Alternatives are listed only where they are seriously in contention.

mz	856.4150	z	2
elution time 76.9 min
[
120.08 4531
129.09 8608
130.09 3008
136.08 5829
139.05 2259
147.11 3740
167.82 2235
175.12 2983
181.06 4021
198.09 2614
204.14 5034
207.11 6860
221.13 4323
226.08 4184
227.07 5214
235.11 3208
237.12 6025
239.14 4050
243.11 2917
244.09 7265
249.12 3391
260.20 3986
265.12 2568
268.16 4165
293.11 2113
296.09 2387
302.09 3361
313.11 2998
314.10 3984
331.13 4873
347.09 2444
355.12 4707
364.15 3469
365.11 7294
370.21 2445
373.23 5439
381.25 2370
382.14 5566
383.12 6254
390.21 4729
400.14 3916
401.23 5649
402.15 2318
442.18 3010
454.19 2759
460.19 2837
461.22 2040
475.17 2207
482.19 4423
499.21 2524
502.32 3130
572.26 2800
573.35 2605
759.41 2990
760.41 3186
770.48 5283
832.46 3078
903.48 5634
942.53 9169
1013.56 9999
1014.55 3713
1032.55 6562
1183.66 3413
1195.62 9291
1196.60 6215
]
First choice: QDSSVYEAC[Carbamidomethyl]VAELLK [99%]
Modifications: carbamidomethylation on C9 | Elemental formula: C73H118N18O27S | Bond coverage: 9 of 14 | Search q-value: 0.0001 | Organism: Streptococcus pneumoniae | Stretches of unproven order: Q1-D2, S3-V5, C9-V10, E12-L13
Ions assigned:
y1-17 130.09
Imm-Y 136.08
y1 147.11
b2-18 226.08
b2-17 227.07
b2 244.09
y2 260.20
b3-18 313.11
b3-17 314.10
b4-18 400.14
internal-EAC[Carbamidomethyl]V 460.19
b5-18 499.21
y4 502.32
y5 573.35
y7 832.46
y8 903.48
y9 1032.55
y10 1195.62

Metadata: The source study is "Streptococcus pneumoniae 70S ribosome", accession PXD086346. Origin (species): Streptococcus pneumoniae TIGR4. Experimental condition: strain: TIGR4; material: purified 70S ribosome; extract: in-gel trypsin digest, three gel slices. The proteins underwent trypsin digestion. The experiment used Q Exactive HF as its mass spectrometer.